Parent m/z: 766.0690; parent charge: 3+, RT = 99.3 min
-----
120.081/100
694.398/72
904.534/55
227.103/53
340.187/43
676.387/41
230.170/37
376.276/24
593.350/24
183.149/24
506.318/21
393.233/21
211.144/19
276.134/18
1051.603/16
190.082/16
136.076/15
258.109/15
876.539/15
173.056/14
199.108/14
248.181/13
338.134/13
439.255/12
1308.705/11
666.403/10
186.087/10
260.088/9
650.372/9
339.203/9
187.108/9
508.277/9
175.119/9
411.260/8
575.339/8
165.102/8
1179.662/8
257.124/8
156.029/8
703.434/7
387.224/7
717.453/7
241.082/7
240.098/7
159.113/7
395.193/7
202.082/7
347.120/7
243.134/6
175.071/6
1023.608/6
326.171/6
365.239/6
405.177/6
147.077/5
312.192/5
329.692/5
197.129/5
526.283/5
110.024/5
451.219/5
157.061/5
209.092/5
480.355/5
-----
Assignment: (tmt)-YLSTPLFQEPELVSVSSNG [near certain, 99%]
PTMs: a TMT 6/10/11-plex tag on the N-terminus | Elemental formula: C101[13C]4H163N22[15N]O34 | Error: +0.6 ppm | Explained intensity: 80% | Source protein: Cysteine synthase (Synpcc7942_1466, Q31N73) | Residues: 316-334 | Precursor neutral mass: 2295.185 Da | Residues whose order the peaks leave open: P5-L6, P10-S17, N18-G19
Peak annotations:
120.081 immonium F
136.076 immonium Y
147.077 int SS-CO
157.061 int SS-H2O
159.113 int VS-CO
173.056 y2-NH3+
175.071 int SS
183.149 int PL-CO
187.108 int VS
190.082 y2+
199.108 int TP
202.082 int SN
209.092 int EP-H2O
211.144 int PL
227.103 int EP
230.170 whole tag
240.098 int QE-H2O
243.134 int EL
258.109 int QE
260.088 y3-NH3+
276.134 int FQ
312.192 int TPL
340.187 int PEL
347.120 y4-NH3+
365.239 a1+
393.233 b1+
405.177 int FQE
439.255 int PELV
506.318 b2+
526.283 int PELVS
575.339 b3-H2O+
593.350 b3+
666.403 a4+
676.387 b4-H2O+
694.398 b4+
876.539 a6+
904.534 b6+
1023.608 a7+
1051.603 b7+
1179.662 b8+
1308.705 b9+

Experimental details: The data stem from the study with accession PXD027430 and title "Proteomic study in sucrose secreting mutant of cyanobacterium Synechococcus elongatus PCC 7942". Source species: Synechococcus elongatus PCC 7942 = FACHB-805. The sample: strain: PCC 7942. Peptides were produced with trypsin as the protease. Acquisition was done on Q Exactive HF.